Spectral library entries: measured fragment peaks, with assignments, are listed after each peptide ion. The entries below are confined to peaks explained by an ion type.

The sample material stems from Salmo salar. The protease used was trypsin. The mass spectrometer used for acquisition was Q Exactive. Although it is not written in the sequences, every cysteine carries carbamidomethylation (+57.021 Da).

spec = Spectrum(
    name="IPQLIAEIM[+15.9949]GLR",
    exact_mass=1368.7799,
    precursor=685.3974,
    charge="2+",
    mz_array=[175.119, 183.149, 321.192, 339.202, 345.225, 424.291, 428.260, 452.285, 492.258, 541.344, 571.322, 605.346, 628.852, 670.389, 734.389, 741.424, 805.422, 854.507, 918.505, 967.592, 1031.591, 1095.652, 1159.645],
    intensity_array=[424, 233, 149, 999, 89, 190, 84, 338, 81, 177, 105, 168, 166, 226, 220, 835, 718, 852, 533, 729, 560, 390, 191],
    label=["y1", "a2", "b3-H2O", "b3", "y3", "a4", "y4-CH4SO", "b4", "y4", "y5-CH4SO", "y10-H2O++", "y5", "y11++", "y6-CH4SO", "y6", "y7-CH4SO", "y7", "y8-CH4SO", "y8", "y9-CH4SO", "y9", "y10-CH4SO", "y10"]
)
Reliability: secure

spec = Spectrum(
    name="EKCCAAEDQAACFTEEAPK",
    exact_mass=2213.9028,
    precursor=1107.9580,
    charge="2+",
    mz_array=[226.154, 240.133, 244.165, 315.203, 321.069, 392.104, 400.163, 418.175, 444.243, 463.143, 573.289, 674.333, 702.264, 981.432, 1052.477, 1098.961, 1123.501, 1234.516, 1251.576, 1366.587, 1495.630, 1566.679],
    intensity_array=[157, 292, 999, 379, 289, 497, 105, 296, 119, 159, 157, 334, 310, 351, 585, 115, 416, 166, 284, 354, 398, 319],
    label=["y2-H2O", "b2-H2O", "y2", "y3", "internal CC", "internal CCA", "b3-H2O", "b3", "y4", "internal CCAA", "y5", "y6", "b6-H2O", "y8", "y9", "precursor-H2O++", "y10", "y11-NH3", "y11", "y12", "y13", "y14"]
)
Reliability: secure